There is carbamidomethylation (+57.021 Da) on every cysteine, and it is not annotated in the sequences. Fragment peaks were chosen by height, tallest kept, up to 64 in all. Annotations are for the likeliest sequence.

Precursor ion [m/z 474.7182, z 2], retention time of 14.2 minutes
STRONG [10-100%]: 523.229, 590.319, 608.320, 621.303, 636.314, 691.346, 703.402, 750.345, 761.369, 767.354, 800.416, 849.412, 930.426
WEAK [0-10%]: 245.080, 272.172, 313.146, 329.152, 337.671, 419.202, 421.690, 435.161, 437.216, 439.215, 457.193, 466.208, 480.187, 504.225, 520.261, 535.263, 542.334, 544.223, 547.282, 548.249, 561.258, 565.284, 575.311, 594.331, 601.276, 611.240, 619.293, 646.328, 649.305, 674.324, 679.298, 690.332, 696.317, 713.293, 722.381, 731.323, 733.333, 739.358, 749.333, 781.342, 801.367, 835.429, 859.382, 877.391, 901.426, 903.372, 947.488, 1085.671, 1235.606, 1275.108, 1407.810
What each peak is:
m/z 749.333: y6
m/z 877.391: y7
m/z 466.208: b4
m/z 523.229: b5
m/z 636.314: b6
m/z 767.354: b7
m/z 731.323: y6-18
m/z 859.382: y7-18
m/z 619.293: b6-17
m/z 608.320: a6
m/z 739.358: a7
m/z 437.216: internal EHGL
m/z 439.215: internal HGLM
Putative peptide: AQEHGLMY, 99%
Modifications: none | Elemental formula: C41H61N11O13S | Explained intensity: 42% | Bond coverage: 6 of 7 | Precursor neutral mass: 947.422 Da | Stretches of unproven order: E3-H4

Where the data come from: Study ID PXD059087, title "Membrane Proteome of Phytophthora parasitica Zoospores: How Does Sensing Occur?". Sample: Phytophthora nicotianae. The study asks which membrane proteins of Phytophthora parasitica zoospores could mediate environmental sensing, and whether they are polarized between flagella and cell body. Flagella and cell bodies were separated by vortexing, enriched for membrane proteins, gel-fractionated into bands and analysed by label-free LC-MS/MS in four biological replicates per fraction. Experimental condition: material: zoospore flagella membrane fraction; time: zoospore stage; medium: V8 liquid medium, then 2% water agar for 7 days, zoospores released in water; extract: membrane-enriched (Mem-PER), SDS-PAGE gel band in-gel tryptic digest. Peptides were produced with trypsin as the protease. Tandem mass spectra were obtained on timsTOF Pro.